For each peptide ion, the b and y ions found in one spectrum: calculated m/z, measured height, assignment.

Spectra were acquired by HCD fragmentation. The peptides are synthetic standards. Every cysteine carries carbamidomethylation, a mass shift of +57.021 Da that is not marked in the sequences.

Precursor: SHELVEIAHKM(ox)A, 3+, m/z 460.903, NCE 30
225.0982	1000 [b2]
237.0903	100 [y2]
251.6257	170 [y4(2+)]
287.1443	220 [y5(2+)]
343.6863	160 [y6(2+)]
348.1716	70 [b6(2+)]
354.1408	570 [b3]
365.1853	330 [y3]
408.2076	90 [y7(2+)]
440.2322	130 [b8(2+)]
457.7419	90 [y8(2+)]
467.2249	770 [b4]
502.2442	520 [y4]
508.7616	30 [b9(2+)]
514.2839	80 [y9(2+)]
566.2933	580 [b5]
572.8091	100 [b10(2+)]
573.2814	580 [y5]
578.8052	200 [y10(2+)]
646.3268	20 [b11(2+)]
647.3347	20 [y11(2+)]
686.3654	210 [y6]
695.3359	830 [b6]
808.4199	110 [b7]
815.4080	170 [y7]
879.4570	60 [b8]
914.4764	60 [y8]

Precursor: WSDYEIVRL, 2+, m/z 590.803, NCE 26
132.1019	90 [y1]
274.1186	240 [b2]
288.2030	250 [y2]
387.2714	300 [y3]
389.1456	160 [b3]
500.3555	510 [y4]
629.3981	490 [y5]
792.4614	560 [y6]
907.4883	1000 [y7]
994.5204	930 [y8]
1049.5051	80 [b8]

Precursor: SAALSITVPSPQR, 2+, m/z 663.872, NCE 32
159.0764	150 [b2]
175.1190	40 [y1]
230.1135	450 [b3]
343.1976	80 [b4]
400.2303	50 [y3]
430.2296	70 [b5]
487.2623	40 [y4]
543.3137	20 [b6]
584.3151	1000 [y5]
683.3835	250 [y6]
784.4312	840 [y7]
897.5153	310 [y8]
984.5472	640 [y9]
1097.6313	70 [y10]
1168.6685	20 [y11]

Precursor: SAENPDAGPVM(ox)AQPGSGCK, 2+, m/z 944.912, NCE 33
147.1128	10 [y1]
159.0764	100 [b2]
288.1190	90 [b3]
307.1435	30 [y2]
364.1649	60 [y3]
402.1619	90 [b4]
451.1969	40 [y4]
499.2147	20 [b5]
508.2184	50 [y5]
574.2654	50 [y11(2+)]
602.7761	30 [y12(2+)]
605.2712	1000 [y6]
614.2416	20 [b6]
638.2947	30 [y13(2+)]
685.2787	70 [b7]
733.3298	40 [y7]
742.3002	50 [b8]
744.3345	320 [y15(2+)]
801.3560	20 [y16(2+)]
804.3669	110 [y8]
938.4214	20 [b10]
951.4023	100 [y9]
1050.4707	10 [y10]
1147.5234	160 [y11]
1204.5449	240 [y12]
1275.5820	80 [y13]
1284.5525	20 [b13]
1390.6090	30 [y14]
1487.6617	80 [y15]

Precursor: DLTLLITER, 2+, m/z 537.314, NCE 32
175.1190	120 [y1]
229.1183	380 [b2]
304.1616	50 [y2]
316.1923	10 [y5(2+)]
330.1660	310 [b3]
405.2092	290 [y3]
443.2500	80 [b4]
518.2933	700 [y4]
556.3341	30 [b5]
631.3774	1000 [y5]
744.4614	470 [y6]
845.5091	540 [y7]

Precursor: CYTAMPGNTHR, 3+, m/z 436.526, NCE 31
175.1190	170 [y1]
207.1164	30 [y3(2+)]
264.1379	20 [y4(2+)]
312.1779	80 [y2]
324.1013	130 [b2]
341.1750	690 [y6(2+)]
406.6952	100 [y7(2+)]
413.2256	110 [y3]
425.1489	130 [b3]
496.1860	100 [b4]
527.2685	170 [y4]
584.2899	390 [y5]
627.2265	20 [b5]
681.3427	1000 [y6]
812.3832	70 [y7]
883.4203	30 [y8]

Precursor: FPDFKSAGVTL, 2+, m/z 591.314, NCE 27
132.1019	135 [y1]
233.1496	750 [y2]
245.1284	115 [b2]
360.1554	96 [b3]
475.2425	77 [b9(2+)]
507.2238	38 [b4]
517.7795	1000 [y10(2+)]
525.7664	385 [b10(2+)]
635.3188	58 [b5]
675.4036	77 [y7]
793.3879	38 [b7]
822.4720	96 [y8]
850.4094	77 [b8]
937.4989	346 [y9]
949.4778	673 [b9]
1034.5516	135 [y10]
1050.5255	135 [b10]

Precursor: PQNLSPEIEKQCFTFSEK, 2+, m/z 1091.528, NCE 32
147.1128	143 [y1]
226.1186	667 [b2]
340.1616	762 [b3]
363.1874	238 [y3]
453.2456	238 [b4]
510.2558	190 [y4]
540.2776	238 [b5]
611.3035	143 [y5]
758.3719	95 [y6]
766.3730	95 [b7]
821.8927	143 [y13(2+)]
865.4087	95 [y14(2+)]
918.4026	190 [y7]
978.9722	190 [y16(2+)]
1046.4612	286 [y8]
1174.5562	190 [y9]
1303.5988	286 [y10]
1416.6827	95 [y11]
1545.7253	95 [y12]
1642.7781	1000 [y13]
1729.8102	428 [y14]
1819.8684	143 [b15]
1956.9371	95 [y16]

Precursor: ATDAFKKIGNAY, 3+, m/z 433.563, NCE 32
173.0921	232 [b2]
182.0812	1000 [y1]
253.1183	168 [y2]
288.1190	316 [b3]
359.1561	42 [b4]
397.2320	42 [y7(2+)]
424.1827	11 [y4]
466.7636	21 [b9(2+)]
470.7662	84 [y8(2+)]
506.2847	168 [y9(2+)]
523.7851	42 [b10(2+)]
537.2667	42 [y5]
563.7982	242 [y10(2+)]
614.3220	326 [y11(2+)]
665.3617	221 [y6]
762.4145	21 [b7]
793.4567	232 [y7]
940.5251	95 [y8]
1011.5622	42 [y9]
1046.5629	21 [b10]

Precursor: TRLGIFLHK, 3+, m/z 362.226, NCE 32
147.1128	80 [y1]
199.1315	20 [y3(2+)]
258.1561	210 [b2]
272.6657	50 [y4(2+)]
284.1717	430 [y2]
371.2401	50 [b3]
397.2558	170 [y3]
428.2616	1000 [b4]
541.3456	260 [b5]
544.3242	160 [y4]
688.4141	50 [b6]

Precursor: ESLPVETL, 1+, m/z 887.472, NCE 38
132.1019	1000 [y1]
217.0819	571 [b2]
233.1496	643 [y2]
330.1660	393 [b3]
362.1922	179 [y3]
427.2187	643 [b4]
558.3134	179 [y5]

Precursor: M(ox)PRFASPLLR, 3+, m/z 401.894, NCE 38
175.1190	550 [y1]
201.1019	40 [b3(2+)]
245.0954	10 [b2]
249.6736	260 [y4(2+)]
274.6361	60 [b4(2+)]
288.2030	480 [y2]
401.1966	160 [b3]
401.2871	850 [y3]
402.1971	30 [b7(2+)]
498.3398	1000 [y4]
528.8193	90 [y9(2+)]
548.2650	200 [b4]
585.3719	160 [y5]
619.3021	180 [b5]
656.4090	40 [y6]
706.3341	80 [b6]
803.4774	60 [y7]